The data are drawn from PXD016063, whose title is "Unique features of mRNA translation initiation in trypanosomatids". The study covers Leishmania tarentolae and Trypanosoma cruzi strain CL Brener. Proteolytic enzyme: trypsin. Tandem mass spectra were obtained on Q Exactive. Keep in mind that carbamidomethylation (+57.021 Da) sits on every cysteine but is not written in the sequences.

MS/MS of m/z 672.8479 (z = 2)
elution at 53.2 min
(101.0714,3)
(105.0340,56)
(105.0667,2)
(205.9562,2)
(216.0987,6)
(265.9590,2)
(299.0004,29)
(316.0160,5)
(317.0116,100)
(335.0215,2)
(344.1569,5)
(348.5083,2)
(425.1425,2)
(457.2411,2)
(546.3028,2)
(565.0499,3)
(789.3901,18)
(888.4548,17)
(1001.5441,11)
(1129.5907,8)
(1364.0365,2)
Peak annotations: 546.30 y5, 789.39 y7 +NE, 888.45 y8 +V, 1001.54 y9 +L, 1129.59 y10 +Q, 216.10 b2 +SQ, 344.16 b3 +Q, 457.24 b4 +L, 101.07 Q immonium
Top hit: SQQLVNENSVAR
How sure: good, 90%
Modified residues: none; Calculated mass: 1343.6793 Da; Error: +1.4 ppm; Intensity explained: 26%; Bonds covered: 5 of 11; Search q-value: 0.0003; Precursor neutral mass: 1343.681 Da